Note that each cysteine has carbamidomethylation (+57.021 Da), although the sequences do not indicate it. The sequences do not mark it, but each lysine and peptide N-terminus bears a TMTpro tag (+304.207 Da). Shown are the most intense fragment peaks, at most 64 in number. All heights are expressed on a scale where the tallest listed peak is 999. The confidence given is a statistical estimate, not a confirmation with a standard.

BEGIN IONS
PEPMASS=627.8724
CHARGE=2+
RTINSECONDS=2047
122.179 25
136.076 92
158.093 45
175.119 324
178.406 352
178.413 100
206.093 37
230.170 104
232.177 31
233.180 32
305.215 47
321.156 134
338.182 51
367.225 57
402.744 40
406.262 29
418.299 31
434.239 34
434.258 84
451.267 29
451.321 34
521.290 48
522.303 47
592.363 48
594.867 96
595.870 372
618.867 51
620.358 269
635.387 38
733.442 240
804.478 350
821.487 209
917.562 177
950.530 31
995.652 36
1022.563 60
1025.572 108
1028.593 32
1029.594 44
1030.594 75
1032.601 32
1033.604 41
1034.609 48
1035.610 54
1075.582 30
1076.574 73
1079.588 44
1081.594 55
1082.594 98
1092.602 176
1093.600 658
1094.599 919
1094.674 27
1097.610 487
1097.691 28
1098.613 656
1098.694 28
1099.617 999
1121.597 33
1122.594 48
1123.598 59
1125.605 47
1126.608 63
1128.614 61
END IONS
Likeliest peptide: ESVIALYR - 99%
Mods: only the fixed ones
Chemical formula: C51[13C]7H96N12[15N]2O16
Error: -0.1 ppm
Matched intensity: 27%
Bond coverage: 7 of 7
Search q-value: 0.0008
Protein match: Ubiquitin carboxyl-terminal hydrolase 28 (USP28, Q96RU2)
Matched peaks:
- y1 +R, 175.12
- y2 +Y, 338.18
- y3 +L, 451.27
- y4 +A, 522.30
- y5 +I, 635.39
- y7 +SV, 821.49
- b1 +E, 434.26
- b2 +S, 521.29
- b3 +V, 620.36
- b4 +I, 733.44
- b5 +A, 804.48
- b6 +L, 917.56
- y1-17, 158.09
- y2-17, 321.16
- y3-17, 434.24
- a1, 406.26
- a3, 592.36
- p-18^2+, 618.87
- imm. Y, 136.08
- whole tag, 305.22

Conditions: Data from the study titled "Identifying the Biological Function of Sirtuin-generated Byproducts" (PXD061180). Taxonomy: Homo sapiens. Experimental condition: strain: HCT116; material: cell lysate; extract: soluble fraction after 48-58 °C heat gradient; multiplexed treatments: water control, O-acetyl-ADP-ribose, ADP-ribose, nicotinamide, NAD, AMP (1 mM each). Proteolysis was carried out with trypsin. Spectra were acquired by HCD fragmentation; the instrument was Orbitrap Fusion Lumos.